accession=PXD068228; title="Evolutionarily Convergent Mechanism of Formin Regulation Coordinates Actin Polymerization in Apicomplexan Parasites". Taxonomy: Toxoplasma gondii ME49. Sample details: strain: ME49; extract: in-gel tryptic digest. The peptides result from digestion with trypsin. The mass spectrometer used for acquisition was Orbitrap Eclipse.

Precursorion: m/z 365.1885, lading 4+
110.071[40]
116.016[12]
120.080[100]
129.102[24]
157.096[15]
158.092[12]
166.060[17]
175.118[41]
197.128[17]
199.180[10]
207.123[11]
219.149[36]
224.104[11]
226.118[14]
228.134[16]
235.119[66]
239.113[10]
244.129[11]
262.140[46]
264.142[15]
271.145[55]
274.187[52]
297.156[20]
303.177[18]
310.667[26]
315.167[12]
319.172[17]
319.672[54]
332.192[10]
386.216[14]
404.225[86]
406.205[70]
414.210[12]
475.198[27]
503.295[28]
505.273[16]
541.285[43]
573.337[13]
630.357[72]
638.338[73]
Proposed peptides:
1. DKAC(cam)VFVPHTAGR	confident, 99%
PTMs: carbamidomethylation on C4 | Monoisotopic mass: 1456.7245 Da | Intensity explained: 64% | Cleavages seen: 8 of 12 | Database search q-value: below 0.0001 | Protein match: Ribosomal protein RPS5 (RPS5, A0A125YNF9) | Position in protein: 31-43 | Organism: Toxoplasma gondii | Observed mass: 1456.725 Da
Fragment annotation:
mz,ion
110.071,imm(H)
120.080,imm(F)
158.092,y1-17
175.118,y1
197.128,internal VP
207.123,internal PH-28
226.118,b2-18
235.119,internal PH
239.113,internal HT
244.129,b2
262.140,y5-18^2
271.145,y5^2
297.156,b3-18
303.177,y3
310.667,y6-18^2
315.167,b3
319.672,y6^2
386.216,y4-18
404.225,y4
475.198,b4
541.285,y5
638.338,y6